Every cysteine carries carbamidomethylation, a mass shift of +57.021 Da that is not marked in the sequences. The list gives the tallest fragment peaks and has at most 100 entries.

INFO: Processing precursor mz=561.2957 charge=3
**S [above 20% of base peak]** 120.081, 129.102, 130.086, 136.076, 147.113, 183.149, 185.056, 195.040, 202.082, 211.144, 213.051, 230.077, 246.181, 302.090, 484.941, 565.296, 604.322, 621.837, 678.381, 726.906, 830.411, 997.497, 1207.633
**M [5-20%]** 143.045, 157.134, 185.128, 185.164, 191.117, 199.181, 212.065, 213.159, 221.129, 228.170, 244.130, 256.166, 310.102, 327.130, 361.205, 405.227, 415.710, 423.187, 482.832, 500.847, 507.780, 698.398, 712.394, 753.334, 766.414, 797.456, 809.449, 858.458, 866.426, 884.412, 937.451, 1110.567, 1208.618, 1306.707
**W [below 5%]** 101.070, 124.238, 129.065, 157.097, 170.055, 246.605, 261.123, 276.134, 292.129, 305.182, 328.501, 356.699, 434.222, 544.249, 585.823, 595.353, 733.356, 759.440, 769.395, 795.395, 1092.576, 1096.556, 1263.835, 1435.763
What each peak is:
mz,ion
147.11,y1
246.18,y2
361.21,y3
858.46,y8
507.78,y9(2+)
565.30,y10(2+)
621.84,y11(2+)
678.38,y12(2+)
726.91,y13(2+)
484.94,y13(3+)
230.08,b2
327.13,b3
129.10,y1-H2O
130.09,y1-NH3
228.17,y2-H2O
212.07,b2-H2O
213.05,b2-NH3
310.10,b3-NH3
423.19,b4-NH3
202.08,a2
183.15,internal-PL-CO
211.14,internal-PL
595.35,internal-PLLDR
Best match: DNPLLDRPLTADDVK
Match confidence: 99%
Not ruled out: nothing close
Modified residues: none
Formula: C72H120N20O26
Precursor error: -1.8 ppm
Protein match: Probable phosphoketolase (BSQ49_05445, A0A3Q8CC37)
Location: 33-47
Organism: Liquorilactobacillus hordei
Measured neutral mass: 1680.865 Da
Stretches of unproven order: D1-N2, P8-D12

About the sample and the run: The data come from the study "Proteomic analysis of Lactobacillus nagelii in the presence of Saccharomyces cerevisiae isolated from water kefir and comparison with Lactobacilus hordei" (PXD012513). The sample: organism: Liquorilactobacillus hordei; strain: TMW 1.1822; material: whole culture cells; treatment: none (single culture); time: 10 hour; medium: water kefir medium. Digestion was done with trypsin. The instrument was Q Exactive HF, and the fragmentation method was HCD.